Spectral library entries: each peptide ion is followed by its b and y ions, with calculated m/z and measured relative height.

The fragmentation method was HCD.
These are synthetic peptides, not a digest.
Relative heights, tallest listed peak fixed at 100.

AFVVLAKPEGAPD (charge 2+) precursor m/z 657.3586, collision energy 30
• 219.113 — 45 = b2+
• 231.098 — 100 = y2+
• 302.135 — 2 = y3+
• 318.181 — 43 = b3+
• 417.250 — 16 = b4+
• 530.334 — 7 = b5+
• 585.251 — 22 = y6+
• 601.371 — 6 = b6+
• 713.346 — 13 = y7+
• 784.384 — 22 = y8+
• 897.468 — 24 = y9+
• 996.536 — 17 = y10+
• 1083.620 — 9 = b11+
• 1095.604 — 5 = y11+

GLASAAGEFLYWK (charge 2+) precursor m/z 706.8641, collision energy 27
• 147.113 — 12 = y1+
• 171.113 — 61 = b2+
• 242.150 — 32 = b3+
• 329.182 — 16 = b4+
• 333.192 — 32 = y2+
• 400.219 — 15 = b5+
• 471.256 — 12 = b6+
• 496.255 — 31 = y3+
• 507.258 — 2 = y8++
• 542.777 — 3 = y9++
• 586.293 — 3 = y10++
• 609.340 — 11 = y4+
• 621.811 — 3 = y11++
• 657.320 — 2 = b8+
• 756.408 — 19 = y5+
• 804.389 — 2 = b9+
• 885.451 — 12 = y6+
• 917.473 — 2 = b10+
• 942.472 — 100 = y7+
• 1013.509 — 92 = y8+
• 1080.536 — 3 = b11+
• 1084.546 — 44 = y9+
• 1171.578 — 50 = y10+
• 1242.615 — 25 = y11+

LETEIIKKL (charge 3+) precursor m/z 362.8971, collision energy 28
• 132.102 — 16 = y1+
• 243.134 — 26 = b2+
• 251.192 — 2 = y4++
• 260.197 — 50 = y2+
• 307.734 — 10 = y5++
• 344.182 — 13 = b3+
• 372.255 — 9 = y6++
• 388.292 — 54 = y3+
• 422.779 — 57 = y7++
• 473.224 — 11 = b4+
• 478.295 — 100 = b8++
• 487.300 — 40 = y8++
• 501.376 — 49 = y4+
• 586.308 — 2 = b5+
• 614.460 — 43 = y5+
• 743.503 — 22 = y6+
• 844.550 — 4 = y7+

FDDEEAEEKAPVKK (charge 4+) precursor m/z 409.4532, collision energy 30
• 147.113 — 100 = y1+
• 263.103 — 24 = b2+
• 271.687 — 5 = y5++
• 275.208 — 39 = y2+
• 335.734 — 6 = y6++
• 374.276 — 10 = y3+
• 378.130 — 32 = b3+
• 400.255 — 16 = y7++
• 464.777 — 19 = y8++
• 471.329 — 55 = y4+
• 500.295 — 72 = y9++
• 507.172 — 19 = b4+
• 542.366 — 36 = y5+
• 564.817 — 40 = y10++
• 629.338 — 14 = y11++
• 636.215 — 11 = b5+
• 670.461 — 13 = y6+
• 799.504 — 10 = y7+

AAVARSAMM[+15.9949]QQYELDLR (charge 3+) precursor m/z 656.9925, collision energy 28
• 143.081 — 19 = b2+
• 175.119 — 8 = y1+
• 242.150 — 9 = b3+
• 288.203 — 70 = y2+
• 313.187 — 1 = b4+
• 314.182 — 1 = b7++
• 379.703 — 5 = b8++
• 403.230 — 15 = y3+
• 404.714 — 1 = y6++
• 453.220 — 11 = b9++
• 469.288 — 9 = b5+
• 516.314 — 22 = y4+
• 517.250 — 11 = b10++
• 556.320 — 5 = b6+
• 581.279 — 15 = b11++
• 606.290 — 4 = y9++
• 627.357 — 28 = b7+
• 645.357 — 52 = y5+
• 662.810 — 6 = b12++
• 758.398 — 49 = b8+
• 808.420 — 100 = y6+
• 828.895 — 6 = y13++
• 864.414 — 21 = y14++
• 905.433 — 43 = b9+
• 913.948 — 24 = y15++
• 936.479 — 28 = y7+
• 949.467 — 4 = y16++
• 1033.492 — 12 = b10+
• 1064.537 — 15 = y8+
• 1161.550 — 6 = b11+

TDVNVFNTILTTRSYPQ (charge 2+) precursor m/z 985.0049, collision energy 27
• 147.076 — 6 = y1+
• 217.082 — 7 = b2+
• 244.129 — 100 = y2+
• 316.150 — 8 = b3+
• 407.193 — 5 = y3+
• 430.193 — 25 = b4+
• 494.225 — 2 = y4+
• 529.262 — 26 = b5+
• 650.326 — 7 = y5+
• 676.330 — 6 = b6+
• 751.373 — 10 = y6+
• 790.373 — 2 = b7+
• 852.421 — 22 = y7+
• 891.421 — 4 = b8+
• 965.505 — 30 = y8+
• 1004.505 — 3 = b9+
• 1078.589 — 14 = y9+
• 1117.589 — 2 = b10+
• 1179.637 — 12 = y10+
• 1293.680 — 19 = y11+
• 1440.748 — 37 = y12+
• 1475.785 — 3 = b13+
• 1539.817 — 5 = y13+
• 1562.817 — 3 = b14+
• 1653.859 — 3 = y14+
• 1725.881 — 31 = b15+

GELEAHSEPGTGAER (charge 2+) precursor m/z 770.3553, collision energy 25
• 175.119 — 6 = y1+
• 187.071 — 4 = b2+
• 300.155 — 4 = b3+
• 429.198 — 6 = b4+
• 500.235 — 8 = b5+
• 520.741 — 35 = y10++
• 556.260 — 29 = y11++
• 620.781 — 17 = y12++
• 637.294 — 40 = b6+
• 677.323 — 61 = y13++
• 687.342 — 100 = y7+
• 724.326 — 21 = b7+
• 816.385 — 28 = y8+
• 853.369 — 68 = b8+
• 903.417 — 77 = y9+
• 1040.476 — 48 = y10+
• 1111.513 — 18 = y11+

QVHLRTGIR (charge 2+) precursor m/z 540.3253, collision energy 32
• 175.119 — 100 = y1+
• 228.134 — 7 = b2+
• 345.224 — 7 = y3+
• 365.193 — 15 = b3+
• 426.762 — 29 = y7++
• 446.272 — 20 = y4+
• 453.269 — 6 = b8++
• 476.296 — 11 = y8++
• 478.277 — 4 = b4+
• 634.378 — 7 = b5+
• 715.457 — 4 = y6+
• 852.516 — 6 = y7+
• 905.532 — 39 = b8+